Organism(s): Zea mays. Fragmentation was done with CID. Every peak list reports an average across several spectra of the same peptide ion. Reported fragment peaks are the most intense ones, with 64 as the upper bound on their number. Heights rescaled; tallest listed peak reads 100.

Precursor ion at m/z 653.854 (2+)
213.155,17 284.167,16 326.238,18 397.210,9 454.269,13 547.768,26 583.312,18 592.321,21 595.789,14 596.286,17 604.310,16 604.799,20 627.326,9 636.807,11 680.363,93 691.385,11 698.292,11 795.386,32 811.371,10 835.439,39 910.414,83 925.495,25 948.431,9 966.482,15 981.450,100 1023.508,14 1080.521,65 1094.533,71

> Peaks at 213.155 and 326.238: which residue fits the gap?
The spacing comes out at 113.083. That corresponds to leucine or isoleucine (L/I), residue mass 113.084.

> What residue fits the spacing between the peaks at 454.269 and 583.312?
The two peaks differ by 129.043; this matches glutamate (E), residue mass 129.043.

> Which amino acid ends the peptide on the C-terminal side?
That is lysine (K).

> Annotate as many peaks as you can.
213.16  b2
284.17  y2
326.24  b3
454.27  y4
547.77  y10^2+
583.31  y5
595.79  y11-NH3^2+
596.29  y11-NH3^2+ iso1
604.31  y11^2+
627.33  b6
680.36  y6
795.39  y7
910.41  y8
981.45  y9
1023.51  b10
1094.53  y10

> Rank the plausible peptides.
  VLLADDPEAVHK 99%

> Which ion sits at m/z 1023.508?
It is b10 at m/z 1023.508: the first 10 residues (VLLADDPEAV), charge 1+.

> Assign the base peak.
The ion y9 gives the peak at m/z 981.450; it corresponds to the last 9 residues (ADDPEAVHK), charge 1+.